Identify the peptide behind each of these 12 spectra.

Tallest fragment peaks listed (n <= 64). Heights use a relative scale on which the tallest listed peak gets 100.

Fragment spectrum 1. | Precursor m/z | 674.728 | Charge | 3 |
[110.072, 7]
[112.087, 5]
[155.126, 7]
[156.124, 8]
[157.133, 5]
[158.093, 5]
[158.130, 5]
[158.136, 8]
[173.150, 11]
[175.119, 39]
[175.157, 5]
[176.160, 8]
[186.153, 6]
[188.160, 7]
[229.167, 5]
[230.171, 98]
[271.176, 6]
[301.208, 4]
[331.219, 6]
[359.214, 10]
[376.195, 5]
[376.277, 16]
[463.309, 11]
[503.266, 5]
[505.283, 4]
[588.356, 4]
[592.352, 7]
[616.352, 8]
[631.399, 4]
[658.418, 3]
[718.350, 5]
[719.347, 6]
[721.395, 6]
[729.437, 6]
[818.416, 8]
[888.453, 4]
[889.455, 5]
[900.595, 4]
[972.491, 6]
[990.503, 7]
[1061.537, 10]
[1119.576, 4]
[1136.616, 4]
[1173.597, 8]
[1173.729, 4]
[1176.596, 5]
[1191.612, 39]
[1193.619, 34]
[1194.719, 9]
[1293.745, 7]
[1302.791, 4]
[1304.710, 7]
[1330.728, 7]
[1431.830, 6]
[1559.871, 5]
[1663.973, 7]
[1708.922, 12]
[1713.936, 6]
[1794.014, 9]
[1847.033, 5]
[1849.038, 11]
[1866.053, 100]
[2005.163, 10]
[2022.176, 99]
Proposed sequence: (tmt)-EGSLLSK(tmt)QEESK(tmt) (prob. 0.90)
Theoretical neutral mass: 2021.1613 Da | Bond coverage: 9 of 11 | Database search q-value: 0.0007 | From protein: DNA fragmentation factor subunit alpha (DFFA, O00273) | Position in protein: 202-213
Assigned peaks:
  376.28 y(1)
  463.31 y(2)
  592.35 y(3)
  721.40 y(4)
  1293.75 y(7)
  1663.97 y(11)
  359.21 b(1)
  503.27 b(3)
  616.35 b(4)
  729.44 b(5)
  1173.73 b(7)
  1559.87 b(10)
  331.22 a(1)
  588.36 a(4)
  2022.18 parent
  230.17 whole tag

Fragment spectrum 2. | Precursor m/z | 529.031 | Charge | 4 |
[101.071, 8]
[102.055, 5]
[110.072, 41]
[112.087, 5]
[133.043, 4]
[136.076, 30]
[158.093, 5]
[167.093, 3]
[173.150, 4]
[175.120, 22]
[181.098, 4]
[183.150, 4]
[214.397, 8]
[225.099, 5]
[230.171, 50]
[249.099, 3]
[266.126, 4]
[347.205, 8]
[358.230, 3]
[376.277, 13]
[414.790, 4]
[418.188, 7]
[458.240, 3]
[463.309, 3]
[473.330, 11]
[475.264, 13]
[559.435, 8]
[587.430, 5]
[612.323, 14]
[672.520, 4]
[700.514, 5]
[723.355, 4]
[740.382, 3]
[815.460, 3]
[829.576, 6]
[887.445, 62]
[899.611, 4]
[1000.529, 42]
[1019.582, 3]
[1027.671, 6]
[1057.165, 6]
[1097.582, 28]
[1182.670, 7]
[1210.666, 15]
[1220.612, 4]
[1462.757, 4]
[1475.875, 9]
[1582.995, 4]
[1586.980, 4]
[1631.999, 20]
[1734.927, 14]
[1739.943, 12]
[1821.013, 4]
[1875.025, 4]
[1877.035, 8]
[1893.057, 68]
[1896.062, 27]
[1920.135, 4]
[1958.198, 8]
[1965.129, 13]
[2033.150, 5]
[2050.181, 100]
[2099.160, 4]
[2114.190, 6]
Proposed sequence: (tmt)-REQEDLPLYQHQATR (prob. 0.99)
Theoretical neutral mass: 2112.0915 Da | Bond coverage: 9 of 14 | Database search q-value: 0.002 | From protein: InaD-like protein (PATJ, Q8NI35) | Position in protein: 1009-1023
Assigned peaks:
  175.12 y(1)
  347.21 y(3)
  475.26 y(4)
  612.32 y(5)
  740.38 y(6)
  887.45 b(5)
  1000.53 b(6)
  1097.58 b(7)
  1210.67 b(8)
  158.09 y(1)-NH3
  458.24 y(4)-NH3
  723.36 y(6)-NH3
  1182.67 a(8)
  101.07 immonium Q
  102.06 immonium E
  110.07 immonium H
  112.09 immonium R-NH3
  136.08 immonium Y
  230.17 whole tag

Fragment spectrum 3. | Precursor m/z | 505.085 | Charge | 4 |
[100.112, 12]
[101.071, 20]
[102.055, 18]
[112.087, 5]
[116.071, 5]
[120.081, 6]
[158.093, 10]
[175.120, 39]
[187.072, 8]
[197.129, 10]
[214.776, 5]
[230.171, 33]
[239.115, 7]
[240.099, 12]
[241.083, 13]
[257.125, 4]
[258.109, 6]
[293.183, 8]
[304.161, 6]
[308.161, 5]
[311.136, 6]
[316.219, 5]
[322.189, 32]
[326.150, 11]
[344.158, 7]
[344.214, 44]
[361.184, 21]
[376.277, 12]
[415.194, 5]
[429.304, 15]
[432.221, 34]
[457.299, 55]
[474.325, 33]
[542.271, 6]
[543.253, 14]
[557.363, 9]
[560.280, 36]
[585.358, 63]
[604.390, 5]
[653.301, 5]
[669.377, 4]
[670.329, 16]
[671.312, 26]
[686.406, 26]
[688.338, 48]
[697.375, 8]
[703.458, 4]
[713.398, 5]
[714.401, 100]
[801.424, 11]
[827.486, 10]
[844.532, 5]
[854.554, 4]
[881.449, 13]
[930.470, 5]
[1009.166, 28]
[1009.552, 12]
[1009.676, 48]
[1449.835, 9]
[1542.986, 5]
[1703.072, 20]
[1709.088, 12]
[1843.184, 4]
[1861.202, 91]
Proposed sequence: (tmt)-K(tmt)QEIK(tmt)VEVK(tmt) (prob. 0.90)
Theoretical neutral mass: 2016.3118 Da | Bond coverage: 5 of 8 | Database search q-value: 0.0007 | From protein: Band 4.1-like protein 2 (EPB41L2, O43491) | Position in protein: 136-144
Assigned peaks:
  376.28 y(1)
  604.39 y(3)
  703.46 y(4)
  844.53 b(3)
  1542.99 b(7)
  1009.17 parent++
  101.07 immonium Q
  102.06 immonium E
  230.17 whole tag
  1009.68 parent++ iso1

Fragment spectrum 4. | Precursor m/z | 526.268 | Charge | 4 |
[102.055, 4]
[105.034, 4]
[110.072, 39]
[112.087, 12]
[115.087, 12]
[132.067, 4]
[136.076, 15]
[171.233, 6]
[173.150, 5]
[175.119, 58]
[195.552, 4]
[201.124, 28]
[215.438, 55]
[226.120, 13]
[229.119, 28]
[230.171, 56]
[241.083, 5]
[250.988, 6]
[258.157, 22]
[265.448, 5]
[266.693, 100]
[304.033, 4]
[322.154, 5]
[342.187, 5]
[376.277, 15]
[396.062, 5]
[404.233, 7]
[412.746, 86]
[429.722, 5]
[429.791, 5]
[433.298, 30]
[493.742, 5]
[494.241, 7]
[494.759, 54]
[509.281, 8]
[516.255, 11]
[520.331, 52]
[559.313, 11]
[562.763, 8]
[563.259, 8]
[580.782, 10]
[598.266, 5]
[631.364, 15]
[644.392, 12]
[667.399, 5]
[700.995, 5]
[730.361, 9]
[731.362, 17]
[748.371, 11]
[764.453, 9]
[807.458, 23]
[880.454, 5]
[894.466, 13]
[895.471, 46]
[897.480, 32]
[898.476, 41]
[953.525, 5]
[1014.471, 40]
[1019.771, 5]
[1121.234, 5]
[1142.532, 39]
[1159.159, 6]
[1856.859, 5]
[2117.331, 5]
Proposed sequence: (tmt)-SESTNHEQQSPQSGK(tmt) (prob. 0.90)
Theoretical neutral mass: 2101.0442 Da | Bond coverage: 6 of 14 | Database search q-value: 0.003 | From protein: Ubiquitin carboxyl-terminal hydrolase 8 (USP8, P40818) | Position in protein: 425-439
Assigned peaks:
  376.28 y(1)
  433.30 y(2)
  520.33 y(3)
  748.37 b(5)
  1014.47 b(7)
  1142.53 b(8)
  631.36 y(4)-NH3
  730.36 b(5)-H2O
  562.76 b(8)-H2O++
  563.26 b(8)-NH3++
  102.06 immonium E
  110.07 immonium H
  230.17 whole tag

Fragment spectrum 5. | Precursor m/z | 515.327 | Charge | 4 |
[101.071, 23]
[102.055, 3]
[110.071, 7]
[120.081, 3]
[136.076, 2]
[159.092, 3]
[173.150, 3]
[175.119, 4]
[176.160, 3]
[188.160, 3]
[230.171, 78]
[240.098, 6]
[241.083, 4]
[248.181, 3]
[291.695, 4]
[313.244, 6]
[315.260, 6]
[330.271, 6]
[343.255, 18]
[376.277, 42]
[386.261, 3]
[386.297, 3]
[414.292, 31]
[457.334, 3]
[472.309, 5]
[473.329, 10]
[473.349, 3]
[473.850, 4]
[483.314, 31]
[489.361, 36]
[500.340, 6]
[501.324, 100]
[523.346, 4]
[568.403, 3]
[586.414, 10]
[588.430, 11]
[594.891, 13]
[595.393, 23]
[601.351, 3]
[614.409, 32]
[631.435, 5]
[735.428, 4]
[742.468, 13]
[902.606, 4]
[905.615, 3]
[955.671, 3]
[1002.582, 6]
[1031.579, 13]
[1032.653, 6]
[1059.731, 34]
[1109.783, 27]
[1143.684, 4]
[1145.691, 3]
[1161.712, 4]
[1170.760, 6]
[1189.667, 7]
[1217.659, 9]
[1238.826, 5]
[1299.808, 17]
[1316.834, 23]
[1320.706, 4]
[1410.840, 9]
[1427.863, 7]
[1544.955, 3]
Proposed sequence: (tmt)-LASLQQENK(tmt)VLK(tmt) (prob. 0.99)
Theoretical neutral mass: 2057.2817 Da | Bond coverage: 11 of 11 | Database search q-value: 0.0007 | From protein: Coiled-coil domain-containing protein 6 (CCDC6, Q16204) | Position in protein: 63-74
Assigned peaks:
  376.28 y(1)
  489.36 y(2)
  588.43 y(3)
  473.35 y(4)++
  1059.73 y(5)
  594.89 y(6)++
  1316.83 y(7)
  343.26 b(1)
  414.29 b(2)
  501.32 b(3)
  614.41 b(4)
  742.47 b(5)
  1170.76 y(6)-H2O
  1299.81 y(7)-NH3
  1427.86 y(8)-NH3
  483.31 b(3)-H2O
  315.26 a(1)
  386.30 a(2)
  473.33 a(3)
  586.41 a(4)
  457.33 internal K(tmt)V
  472.31 internal NK(tmt)
  601.35 internal ENK(tmt)
  101.07 immonium Q
  102.06 immonium E
  230.17 whole tag

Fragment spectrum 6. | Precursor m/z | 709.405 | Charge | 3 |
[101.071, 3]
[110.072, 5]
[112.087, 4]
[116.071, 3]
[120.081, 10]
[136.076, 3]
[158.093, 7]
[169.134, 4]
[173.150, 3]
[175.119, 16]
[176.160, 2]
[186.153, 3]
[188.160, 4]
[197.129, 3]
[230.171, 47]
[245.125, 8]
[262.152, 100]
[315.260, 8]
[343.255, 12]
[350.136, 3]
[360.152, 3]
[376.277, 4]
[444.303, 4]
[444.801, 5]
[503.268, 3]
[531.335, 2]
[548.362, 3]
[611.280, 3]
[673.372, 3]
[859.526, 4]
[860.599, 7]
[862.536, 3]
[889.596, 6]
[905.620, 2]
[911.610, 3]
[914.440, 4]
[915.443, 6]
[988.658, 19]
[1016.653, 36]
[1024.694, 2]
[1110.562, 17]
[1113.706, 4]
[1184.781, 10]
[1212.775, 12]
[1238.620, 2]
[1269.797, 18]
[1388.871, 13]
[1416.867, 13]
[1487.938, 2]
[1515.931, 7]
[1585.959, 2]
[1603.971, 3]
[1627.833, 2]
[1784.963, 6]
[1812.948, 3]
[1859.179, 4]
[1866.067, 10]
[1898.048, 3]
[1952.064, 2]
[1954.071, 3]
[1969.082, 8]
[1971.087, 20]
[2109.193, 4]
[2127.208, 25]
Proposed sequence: (tmt)-LTSK(tmt)QPVGFVSFDSR (prob. 0.99)
Theoretical neutral mass: 2125.1937 Da | Bond coverage: 12 of 14 | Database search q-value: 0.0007 | From protein: RNA-binding protein with multiple splicing (RBPMS, Q93062) | Position in protein: 57-71
Assigned peaks:
  175.12 y(1)
  262.15 y(2)
  611.28 y(5)
  914.44 y(8)
  1110.56 y(10)
  1238.62 y(11)
  343.26 b(1)
  444.30 b(2)
  531.34 b(3)
  444.80 b(4)++
  1016.65 b(5)
  1113.71 b(6)
  1212.78 b(7)
  1269.80 b(8)
  1416.87 b(9)
  1515.93 b(10)
  158.09 y(1)-NH3
  245.13 y(2)-NH3
  360.15 y(3)-NH3
  315.26 a(1)
  988.66 a(5)
  1184.78 a(7)
  1388.87 a(9)
  1487.94 a(10)
  169.13 internal PV-CO
  197.13 internal PV
  350.14 internal SFD
  101.07 immonium Q
  112.09 immonium R-NH3
  120.08 immonium F
  230.17 whole tag

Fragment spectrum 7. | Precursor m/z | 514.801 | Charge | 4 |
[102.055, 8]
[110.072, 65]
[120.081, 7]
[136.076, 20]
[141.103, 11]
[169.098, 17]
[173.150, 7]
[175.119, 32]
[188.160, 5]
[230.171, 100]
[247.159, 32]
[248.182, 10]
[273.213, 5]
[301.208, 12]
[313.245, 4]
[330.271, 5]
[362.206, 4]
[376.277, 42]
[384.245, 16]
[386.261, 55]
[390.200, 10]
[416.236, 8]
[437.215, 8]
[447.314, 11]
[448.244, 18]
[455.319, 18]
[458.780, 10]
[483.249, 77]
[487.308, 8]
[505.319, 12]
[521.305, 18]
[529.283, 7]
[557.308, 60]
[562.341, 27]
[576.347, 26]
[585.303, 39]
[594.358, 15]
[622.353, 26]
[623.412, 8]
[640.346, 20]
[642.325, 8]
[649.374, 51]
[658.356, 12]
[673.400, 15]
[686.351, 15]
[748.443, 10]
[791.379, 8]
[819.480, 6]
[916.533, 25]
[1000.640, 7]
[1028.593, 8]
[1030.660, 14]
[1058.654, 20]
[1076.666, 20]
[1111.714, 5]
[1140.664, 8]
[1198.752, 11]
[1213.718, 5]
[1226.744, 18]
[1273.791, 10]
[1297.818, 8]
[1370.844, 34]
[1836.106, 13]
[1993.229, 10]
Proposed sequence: (tmt)-AM(ox)HTPK(tmt)PAVSGEK(tmt) (prob. 0.99)
Theoretical neutral mass: 2055.1755 Da | Bond coverage: 12 of 12 | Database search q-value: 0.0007 | From protein: Proliferation marker protein Ki-67 (MKI67, P46013) | Position in protein: 1537-1549
Assigned peaks:
  376.28 y(1)
  505.32 y(2)
  562.34 y(3)
  649.37 y(4)
  748.44 y(5)
  819.48 y(6)
  916.53 y(7)
  1273.79 y(8)
  1370.84 y(9)
  301.21 b(1)
  448.24 b(2)
  585.30 b(3)
  686.35 b(4)
  1140.66 b(6)
  487.31 y(2)-H2O
  384.25 b(2)-CH4SO
  521.31 b(3)-CH4SO
  622.35 b(4)-CH4SO
  1076.67 b(6)-CH4SO
  273.21 a(1)
  557.31 a(3)
  658.36 a(4)
  1028.59 parent++
  623.41 internal PK(tmt)PA
  102.06 immonium E
  110.07 immonium H
  230.17 whole tag

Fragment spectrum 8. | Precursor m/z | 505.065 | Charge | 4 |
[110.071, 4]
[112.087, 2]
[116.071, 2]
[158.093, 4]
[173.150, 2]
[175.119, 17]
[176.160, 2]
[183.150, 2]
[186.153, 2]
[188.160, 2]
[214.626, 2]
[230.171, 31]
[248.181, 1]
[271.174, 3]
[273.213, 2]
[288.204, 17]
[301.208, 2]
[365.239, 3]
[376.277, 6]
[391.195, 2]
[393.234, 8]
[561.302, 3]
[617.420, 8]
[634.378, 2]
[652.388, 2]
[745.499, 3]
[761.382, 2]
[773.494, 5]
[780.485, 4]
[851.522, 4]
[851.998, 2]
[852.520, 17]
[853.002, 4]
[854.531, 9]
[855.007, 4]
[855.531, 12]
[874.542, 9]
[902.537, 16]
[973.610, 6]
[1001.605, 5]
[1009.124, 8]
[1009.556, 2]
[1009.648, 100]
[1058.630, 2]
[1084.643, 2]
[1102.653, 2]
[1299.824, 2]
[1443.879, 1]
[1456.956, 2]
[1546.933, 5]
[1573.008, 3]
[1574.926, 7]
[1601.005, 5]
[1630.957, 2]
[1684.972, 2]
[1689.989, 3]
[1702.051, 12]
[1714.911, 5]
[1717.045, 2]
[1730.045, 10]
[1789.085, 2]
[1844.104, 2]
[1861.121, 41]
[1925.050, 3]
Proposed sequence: (tmt)-AAGK(tmt)LK(tmt)AEGSEIR (prob. 0.90)
Theoretical neutral mass: 2016.2300 Da | Bond coverage: 6 of 12 | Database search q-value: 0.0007 | From protein: Protein disulfide-isomerase (P4HB, P07237) | Position in protein: 66-78
Assigned peaks:
  175.12 y(1)
  288.20 y(2)
  561.30 y(5)
  761.38 y(7)
  1717.05 y(12)
  301.21 b(1)
  1456.96 b(8)
  1601.01 b(10)
  1730.05 b(11)
  158.09 y(1)-NH3
  271.17 y(2)-NH3
  273.21 a(1)
  1573.01 a(10)
  1702.05 a(11)
  1009.12 parent++
  112.09 immonium R-NH3
  230.17 whole tag

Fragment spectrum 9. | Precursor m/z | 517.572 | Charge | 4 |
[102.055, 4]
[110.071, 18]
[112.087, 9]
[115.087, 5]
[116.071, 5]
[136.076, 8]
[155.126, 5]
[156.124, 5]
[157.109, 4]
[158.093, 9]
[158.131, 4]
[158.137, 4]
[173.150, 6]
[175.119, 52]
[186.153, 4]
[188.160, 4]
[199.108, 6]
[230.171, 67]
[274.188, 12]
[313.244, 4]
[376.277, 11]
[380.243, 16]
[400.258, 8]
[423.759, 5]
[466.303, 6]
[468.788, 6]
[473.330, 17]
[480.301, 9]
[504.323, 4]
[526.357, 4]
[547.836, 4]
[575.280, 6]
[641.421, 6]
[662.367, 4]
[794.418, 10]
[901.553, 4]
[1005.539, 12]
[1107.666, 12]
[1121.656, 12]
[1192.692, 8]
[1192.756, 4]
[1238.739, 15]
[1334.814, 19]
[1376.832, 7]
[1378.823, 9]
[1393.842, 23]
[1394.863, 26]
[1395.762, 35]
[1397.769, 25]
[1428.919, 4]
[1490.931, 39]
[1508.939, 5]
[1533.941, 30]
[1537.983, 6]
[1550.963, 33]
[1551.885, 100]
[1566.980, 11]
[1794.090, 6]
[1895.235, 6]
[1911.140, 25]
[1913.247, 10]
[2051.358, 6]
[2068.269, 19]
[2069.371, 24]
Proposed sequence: (tmt)-AQK(tmt)DK(tmt)GLHVEVR (prob. 0.90)
Theoretical neutral mass: 2066.2569 Da | Bond coverage: 4 of 11 | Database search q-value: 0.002 | From protein: ATPase MORC2 (MORC2, Q9Y6X9) | Position in protein: 791-802
Assigned peaks:
  175.12 y(1)
  274.19 y(2)
  901.55 b(4)
  1428.92 b(7)
  1794.09 b(10)
  157.11 y(1)-H2O
  158.09 y(1)-NH3
  102.06 immonium E
  110.07 immonium H
  112.09 immonium R-NH3
  230.17 whole tag

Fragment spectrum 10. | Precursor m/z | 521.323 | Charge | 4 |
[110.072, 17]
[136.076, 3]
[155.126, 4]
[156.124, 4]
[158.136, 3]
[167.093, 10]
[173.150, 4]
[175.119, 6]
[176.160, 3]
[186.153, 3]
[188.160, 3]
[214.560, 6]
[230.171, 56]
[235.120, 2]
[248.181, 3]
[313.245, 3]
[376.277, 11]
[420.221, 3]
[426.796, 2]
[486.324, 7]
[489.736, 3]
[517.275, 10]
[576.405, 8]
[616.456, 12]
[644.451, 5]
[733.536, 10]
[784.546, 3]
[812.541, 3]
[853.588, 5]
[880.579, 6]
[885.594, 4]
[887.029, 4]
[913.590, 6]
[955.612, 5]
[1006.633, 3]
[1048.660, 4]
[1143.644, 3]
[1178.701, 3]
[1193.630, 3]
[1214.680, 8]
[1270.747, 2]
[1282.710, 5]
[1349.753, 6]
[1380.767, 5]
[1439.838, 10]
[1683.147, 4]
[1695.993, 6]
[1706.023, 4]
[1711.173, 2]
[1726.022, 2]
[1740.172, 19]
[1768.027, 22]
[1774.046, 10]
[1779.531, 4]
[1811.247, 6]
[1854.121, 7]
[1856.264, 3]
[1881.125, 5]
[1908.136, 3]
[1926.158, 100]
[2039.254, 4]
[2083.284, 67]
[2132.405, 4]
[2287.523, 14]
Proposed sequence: (tmt)-GK(tmt)PATYTGDK(tmt)K(tmt) (prob. 0.90)
Theoretical neutral mass: 2081.2656 Da | Bond coverage: 6 of 10 | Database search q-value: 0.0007 | From protein: Putative transmembrane protein INAFM2 (INAFM2, P0DMQ5) | Position in protein: 12-22
Assigned peaks:
  376.28 y(1)
  733.54 y(2)
  1006.63 y(5)
  1270.75 y(7)
  644.45 b(2)
  812.54 b(4)
  913.59 b(5)
  1349.75 b(9)
  616.46 a(2)
  784.55 a(4)
  885.59 a(5)
  136.08 immonium Y
  230.17 whole tag

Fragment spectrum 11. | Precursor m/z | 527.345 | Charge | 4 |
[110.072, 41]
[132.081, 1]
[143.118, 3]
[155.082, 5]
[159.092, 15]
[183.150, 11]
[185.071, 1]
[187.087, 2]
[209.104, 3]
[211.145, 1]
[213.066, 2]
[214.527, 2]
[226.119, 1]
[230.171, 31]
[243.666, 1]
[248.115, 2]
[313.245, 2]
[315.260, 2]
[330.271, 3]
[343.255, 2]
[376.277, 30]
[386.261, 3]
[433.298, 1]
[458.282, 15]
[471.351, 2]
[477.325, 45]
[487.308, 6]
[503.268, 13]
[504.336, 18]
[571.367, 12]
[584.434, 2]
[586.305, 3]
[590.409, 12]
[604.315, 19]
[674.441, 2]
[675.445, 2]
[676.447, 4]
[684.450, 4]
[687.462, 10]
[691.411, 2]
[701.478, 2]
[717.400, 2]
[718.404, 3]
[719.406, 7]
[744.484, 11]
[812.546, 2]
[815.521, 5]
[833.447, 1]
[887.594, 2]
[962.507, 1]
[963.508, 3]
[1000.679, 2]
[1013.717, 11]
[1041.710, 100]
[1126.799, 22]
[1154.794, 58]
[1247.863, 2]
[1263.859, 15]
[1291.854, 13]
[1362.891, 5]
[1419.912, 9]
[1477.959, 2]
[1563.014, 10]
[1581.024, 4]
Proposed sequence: (tmt)-LDILK(tmt)IHAGPITK(tmt) (prob. 0.99)
Theoretical neutral mass: 2105.3545 Da | Bond coverage: 12 of 12 | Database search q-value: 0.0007 | From protein: 26S proteasome regulatory subunit 10B (PSMC6, P62333) | Position in protein: 310-322
Assigned peaks:
  376.28 y(1)
  477.33 y(2)
  590.41 y(3)
  687.46 y(4)
  744.48 y(5)
  815.52 y(6)
  343.26 b(1)
  458.28 b(2)
  571.37 b(3)
  684.45 b(4)
  1041.71 b(5)
  1154.79 b(6)
  1291.85 b(7)
  1362.89 b(8)
  1419.91 b(9)
  315.26 a(1)
  1013.72 a(5)
  1126.80 a(6)
  1263.86 a(7)
  155.08 internal GP
  183.15 internal PI-CO
  209.10 internal HA
  211.15 internal PI
  226.12 internal AGP
  471.35 internal LK(tmt)
  584.43 internal ILK(tmt)
  110.07 immonium H
  230.17 whole tag

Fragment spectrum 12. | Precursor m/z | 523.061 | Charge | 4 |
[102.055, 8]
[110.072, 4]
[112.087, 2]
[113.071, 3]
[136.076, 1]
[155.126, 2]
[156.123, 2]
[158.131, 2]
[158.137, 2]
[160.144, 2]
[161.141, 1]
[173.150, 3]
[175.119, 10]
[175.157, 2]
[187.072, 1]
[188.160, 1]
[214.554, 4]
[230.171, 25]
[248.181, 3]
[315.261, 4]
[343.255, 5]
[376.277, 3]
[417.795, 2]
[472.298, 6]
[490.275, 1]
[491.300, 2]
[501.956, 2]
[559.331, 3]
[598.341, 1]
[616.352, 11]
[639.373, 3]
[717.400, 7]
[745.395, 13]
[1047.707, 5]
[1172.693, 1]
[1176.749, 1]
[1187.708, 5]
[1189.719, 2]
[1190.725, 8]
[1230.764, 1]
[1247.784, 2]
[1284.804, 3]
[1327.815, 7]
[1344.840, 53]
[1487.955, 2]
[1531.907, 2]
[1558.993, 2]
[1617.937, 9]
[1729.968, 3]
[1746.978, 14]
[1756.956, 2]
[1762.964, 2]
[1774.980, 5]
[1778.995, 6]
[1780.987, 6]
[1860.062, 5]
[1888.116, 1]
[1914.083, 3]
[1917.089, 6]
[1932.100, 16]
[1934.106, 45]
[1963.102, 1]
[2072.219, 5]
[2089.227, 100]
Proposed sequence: (tmt)-LESGEPAEK(tmt)K(tmt)ASR (prob. 0.99)
Theoretical neutral mass: 2088.2148 Da | Bond coverage: 9 of 12 | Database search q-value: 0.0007 | From protein: AT-rich interactive domain-containing protein 3B (ARID3B, Q8IVW6) | Position in protein: 428-440
Assigned peaks:
  175.12 y(1)
  1047.71 y(5)
  1176.75 y(6)
  1247.78 y(7)
  1344.84 y(8)
  1617.94 y(11)
  1746.98 y(12)
  343.26 b(1)
  472.30 b(2)
  559.33 b(3)
  616.35 b(4)
  745.40 b(5)
  1230.76 y(7)-NH3
  1327.82 y(8)-NH3
  598.34 b(4)-H2O
  315.26 a(1)
  717.40 a(5)
  2089.23 parent
  102.06 immonium E
  112.09 immonium R-NH3
  230.17 whole tag

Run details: The analysed material came from Homo sapiens. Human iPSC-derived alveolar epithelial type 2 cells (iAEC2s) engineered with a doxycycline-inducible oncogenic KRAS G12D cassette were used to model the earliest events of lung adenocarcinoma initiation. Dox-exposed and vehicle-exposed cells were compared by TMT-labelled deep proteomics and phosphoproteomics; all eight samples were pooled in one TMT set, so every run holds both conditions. Protein cleavage by trypsin. The mass spectrometer was Q Exactive HF-X. Fragments with a clear isotope pattern were recalculated as singly charged ions.